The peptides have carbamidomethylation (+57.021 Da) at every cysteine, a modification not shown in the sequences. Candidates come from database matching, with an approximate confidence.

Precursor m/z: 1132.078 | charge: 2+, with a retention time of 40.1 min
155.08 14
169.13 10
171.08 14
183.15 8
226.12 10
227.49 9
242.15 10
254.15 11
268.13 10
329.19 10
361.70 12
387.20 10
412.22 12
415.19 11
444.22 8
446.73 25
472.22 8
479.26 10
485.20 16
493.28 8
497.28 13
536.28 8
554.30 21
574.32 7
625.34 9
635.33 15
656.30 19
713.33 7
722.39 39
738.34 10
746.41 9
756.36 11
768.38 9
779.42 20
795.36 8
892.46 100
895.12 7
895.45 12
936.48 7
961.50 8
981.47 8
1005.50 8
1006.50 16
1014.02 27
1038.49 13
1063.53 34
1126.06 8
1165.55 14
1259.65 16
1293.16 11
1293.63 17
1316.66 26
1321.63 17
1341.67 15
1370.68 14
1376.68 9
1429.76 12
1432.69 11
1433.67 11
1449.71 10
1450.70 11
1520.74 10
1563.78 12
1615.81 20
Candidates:
1) LLSSATQLQGVNDQSFQVEAK (high, 90%)
Modifications: none
Formula: C97H159N27O35
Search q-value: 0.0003
Order taken from the database: L1-L8, G10-V11, N12-D13, Q14-F16, Q17-K21
Matched peaks:
* 574.32 = y5+
* 936.48 = y8+
* 1165.55 = y10+
* 1321.63 = y12+
* 1449.71 = y13+
* 329.19 = y3-H2O+
* 1432.69 = y13-NH3+

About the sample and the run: Sample organism: Bos taurus. Conditions of this sample: strain: Holstein; material: rumen epithelium. Cleavage enzyme: trypsin. The peptide ions were fragmented by HCD; the mass spectrometer was Q Exactive HF.